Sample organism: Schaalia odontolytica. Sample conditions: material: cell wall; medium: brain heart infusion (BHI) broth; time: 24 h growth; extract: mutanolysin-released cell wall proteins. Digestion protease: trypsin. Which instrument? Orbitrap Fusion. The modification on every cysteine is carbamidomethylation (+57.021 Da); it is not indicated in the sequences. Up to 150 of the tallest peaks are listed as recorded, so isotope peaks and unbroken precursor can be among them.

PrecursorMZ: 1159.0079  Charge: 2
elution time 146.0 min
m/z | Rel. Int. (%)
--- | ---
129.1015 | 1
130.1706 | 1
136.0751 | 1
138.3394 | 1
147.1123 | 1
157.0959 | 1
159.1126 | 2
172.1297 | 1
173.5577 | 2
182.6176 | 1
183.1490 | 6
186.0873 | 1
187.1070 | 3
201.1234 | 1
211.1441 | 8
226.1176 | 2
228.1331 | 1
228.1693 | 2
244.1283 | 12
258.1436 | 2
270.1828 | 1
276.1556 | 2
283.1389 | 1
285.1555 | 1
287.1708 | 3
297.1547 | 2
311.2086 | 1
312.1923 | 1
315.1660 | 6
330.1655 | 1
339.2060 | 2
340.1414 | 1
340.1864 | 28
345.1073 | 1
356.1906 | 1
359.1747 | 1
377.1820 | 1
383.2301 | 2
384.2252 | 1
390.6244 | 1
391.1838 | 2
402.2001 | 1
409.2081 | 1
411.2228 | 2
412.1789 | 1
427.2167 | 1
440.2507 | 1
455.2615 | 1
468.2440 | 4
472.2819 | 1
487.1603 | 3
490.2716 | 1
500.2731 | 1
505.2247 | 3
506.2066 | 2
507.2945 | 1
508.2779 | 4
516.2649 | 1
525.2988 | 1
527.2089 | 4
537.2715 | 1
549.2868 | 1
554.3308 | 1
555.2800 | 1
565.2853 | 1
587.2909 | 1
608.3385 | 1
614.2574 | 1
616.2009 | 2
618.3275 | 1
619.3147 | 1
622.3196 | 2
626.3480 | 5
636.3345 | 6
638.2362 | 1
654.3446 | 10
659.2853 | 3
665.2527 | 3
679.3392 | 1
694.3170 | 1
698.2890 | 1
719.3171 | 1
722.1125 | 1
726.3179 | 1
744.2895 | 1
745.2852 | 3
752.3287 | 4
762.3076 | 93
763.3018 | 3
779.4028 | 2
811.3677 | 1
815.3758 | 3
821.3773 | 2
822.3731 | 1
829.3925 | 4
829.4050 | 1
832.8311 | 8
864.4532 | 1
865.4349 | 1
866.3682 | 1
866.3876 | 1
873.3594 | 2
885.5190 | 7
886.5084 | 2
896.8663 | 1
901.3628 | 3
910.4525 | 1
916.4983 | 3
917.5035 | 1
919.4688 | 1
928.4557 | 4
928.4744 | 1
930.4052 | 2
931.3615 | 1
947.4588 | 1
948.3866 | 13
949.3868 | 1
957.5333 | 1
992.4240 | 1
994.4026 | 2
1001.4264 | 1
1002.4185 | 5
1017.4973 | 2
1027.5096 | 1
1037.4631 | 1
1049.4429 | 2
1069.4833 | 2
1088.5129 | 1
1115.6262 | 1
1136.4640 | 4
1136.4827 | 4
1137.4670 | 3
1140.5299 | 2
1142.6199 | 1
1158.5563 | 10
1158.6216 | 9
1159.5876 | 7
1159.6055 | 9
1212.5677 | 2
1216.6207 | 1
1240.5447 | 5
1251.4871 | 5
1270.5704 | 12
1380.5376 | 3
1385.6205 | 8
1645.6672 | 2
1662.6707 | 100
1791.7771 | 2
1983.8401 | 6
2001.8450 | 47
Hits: {"VGVPLEEGQEDDTWPCNDEK": "90%"}
PTMs: only the fixed ones | Chemical formula: C97H145N25O39S | Calculated monoisotopic mass: 2315.9852 Da | Protein match: Phosphoenolpyruvate carboxykinase [GTP] (pckG, A0A2X0VD47) | Order not shown by the fragments: V1-G2, V3-D12
Annotated peaks: {"147.1123": "y1", "276.1556": "y2", "391.1838": "y3", "505.2247": "y4", "665.2527": "y5", "762.3076": "y6", "948.3866": "y7", "1049.4429": "y8", "157.0959": "b2", "258.1436": "y2-H2O", "744.2895": "y6-H2O", "745.2852": "y6-NH3", "931.3615": "y7-NH3", "129.1015": "a2", "228.1693": "a3", "340.1864": "int(PLE)", "487.1603": "int(PCND)", "616.2009": "int(PCNDE)", "949.3868": "y7 13C"}